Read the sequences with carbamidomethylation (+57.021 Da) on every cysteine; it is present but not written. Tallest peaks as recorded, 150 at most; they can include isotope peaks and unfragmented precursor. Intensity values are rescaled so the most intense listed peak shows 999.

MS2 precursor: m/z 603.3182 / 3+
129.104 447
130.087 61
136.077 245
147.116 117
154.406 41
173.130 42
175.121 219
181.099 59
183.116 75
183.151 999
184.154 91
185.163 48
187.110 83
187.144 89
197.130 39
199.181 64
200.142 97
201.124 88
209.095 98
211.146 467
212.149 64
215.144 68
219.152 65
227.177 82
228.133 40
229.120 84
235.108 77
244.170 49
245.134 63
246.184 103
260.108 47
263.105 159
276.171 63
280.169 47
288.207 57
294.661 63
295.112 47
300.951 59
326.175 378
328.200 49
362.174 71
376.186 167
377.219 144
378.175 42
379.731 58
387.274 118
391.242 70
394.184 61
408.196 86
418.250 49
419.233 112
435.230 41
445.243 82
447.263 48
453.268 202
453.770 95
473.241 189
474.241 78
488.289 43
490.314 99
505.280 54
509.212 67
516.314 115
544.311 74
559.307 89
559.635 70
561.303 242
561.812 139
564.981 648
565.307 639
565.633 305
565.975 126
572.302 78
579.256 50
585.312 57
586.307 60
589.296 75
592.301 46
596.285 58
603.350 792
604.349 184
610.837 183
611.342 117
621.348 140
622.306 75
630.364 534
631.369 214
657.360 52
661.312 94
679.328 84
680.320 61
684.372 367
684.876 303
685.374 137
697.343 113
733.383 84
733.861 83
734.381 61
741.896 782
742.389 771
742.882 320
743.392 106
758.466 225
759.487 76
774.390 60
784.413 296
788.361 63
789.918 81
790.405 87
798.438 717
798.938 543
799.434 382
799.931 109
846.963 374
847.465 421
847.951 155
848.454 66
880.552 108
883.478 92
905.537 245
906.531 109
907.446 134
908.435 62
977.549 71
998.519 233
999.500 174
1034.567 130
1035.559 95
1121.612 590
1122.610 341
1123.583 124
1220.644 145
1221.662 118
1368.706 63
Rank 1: QPPICTIDVYMIMVK
Chance of being right: 90%
Mods: only the fixed ones | Precursor mass error: +13.6 ppm | Residues whose order the peaks leave open: Q1-C5
Assigned peaks: 147.12 y1 +K; 246.18 y2 +V; 377.22 y3 +M; 490.31 y4 +I; 621.35 y5 +M; 784.41 y6 +Y; 883.48 y7 +V; 998.52 y8 +D; 596.29 b5; 697.34 b6 +T; 129.10 y1-H2O; 130.09 y1-NH3; 209.10 b2-NH3; 418.25 b4-H2O; 419.23 b4-NH3; 579.26 b5-NH3; 679.33 b6-H2O; 680.32 b6-NH3; 907.45 b8-H2O; 908.44 b8-NH3; 136.08 immonium Y

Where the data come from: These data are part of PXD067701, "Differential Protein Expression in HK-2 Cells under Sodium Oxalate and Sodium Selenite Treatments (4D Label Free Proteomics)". Source organism: Homo sapiens. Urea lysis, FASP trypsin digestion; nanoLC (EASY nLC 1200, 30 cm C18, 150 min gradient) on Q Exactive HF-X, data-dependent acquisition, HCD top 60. Sample details: strain: HK-2; material: cells. Peptides were generated by digestion with trypsin. The experiment used HCD for fragmentation.